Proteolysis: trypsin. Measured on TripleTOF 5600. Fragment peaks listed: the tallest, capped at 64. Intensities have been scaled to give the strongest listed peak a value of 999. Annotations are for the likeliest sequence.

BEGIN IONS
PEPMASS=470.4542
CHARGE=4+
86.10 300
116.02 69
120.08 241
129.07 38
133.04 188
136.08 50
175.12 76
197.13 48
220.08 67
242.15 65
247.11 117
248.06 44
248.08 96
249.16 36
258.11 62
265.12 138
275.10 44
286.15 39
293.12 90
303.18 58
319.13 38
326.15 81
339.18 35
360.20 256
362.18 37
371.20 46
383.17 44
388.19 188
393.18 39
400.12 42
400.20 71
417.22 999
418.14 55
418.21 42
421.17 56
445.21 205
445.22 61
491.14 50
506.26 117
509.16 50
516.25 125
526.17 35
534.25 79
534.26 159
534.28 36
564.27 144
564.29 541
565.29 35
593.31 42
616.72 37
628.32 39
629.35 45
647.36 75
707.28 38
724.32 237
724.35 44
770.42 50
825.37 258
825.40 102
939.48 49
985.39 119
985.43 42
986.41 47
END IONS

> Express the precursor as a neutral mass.
Applying (m/z − 1.00728) × 4 yields 1877.788 Da.

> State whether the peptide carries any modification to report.
Yes. Modification list: carbamidomethylation on C7, carbamidomethylation on C9 and carbamidomethylation on C11.

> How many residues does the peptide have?
16 amino acid residues.

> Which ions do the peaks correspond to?
175.12 [y1 +R], 303.18 [y2 +Q], 360.20 [y3 +G], 417.22 [y4 +G], 564.29 [y5 +F], 724.32 [y6 +C[Carbamidomethyl]], 825.37 [y7 +T], 985.39 [y8 +C[Carbamidomethyl]], 616.72 [y10^2 +C[Carbamidomethyl]S], 293.12 [b2 +EY], 534.26 [b5 +LGA], 647.36 [b6 +I], 286.15 [y2-NH3], 400.20 [y4-NH3], 707.28 [y6-NH3], 275.10 [b2-H2O], 388.19 [b3-H2O], 445.21 [b4-H2O], 516.25 [b5-H2O], 629.35 [b6-H2O], 265.12 [a2], 506.26 [a5], 129.07 [internal GA], 220.08 [internal C[Carbamidomethyl]S-CO], 242.15 [internal LGA], 248.08 [internal C[Carbamidomethyl]S], 509.16 [internal C[Carbamidomethyl]SC[Carbamidomethyl]T], 86.10 [immonium L/I], 120.08 [immonium F], 133.04 [immonium C(cam)], 136.08 [immonium Y], 986.41 [y8 iso1]

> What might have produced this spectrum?
  EYLGAIC[Carbamidomethyl]SC[Carbamidomethyl]TC[Carbamidomethyl]FGGQR (confidence 99%)

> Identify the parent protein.
Fibronectin (FN1, P02751), residues 2402 to 2417.

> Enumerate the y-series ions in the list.
y1, y2, y3, y4, y5, y6, y7, y8 and y10.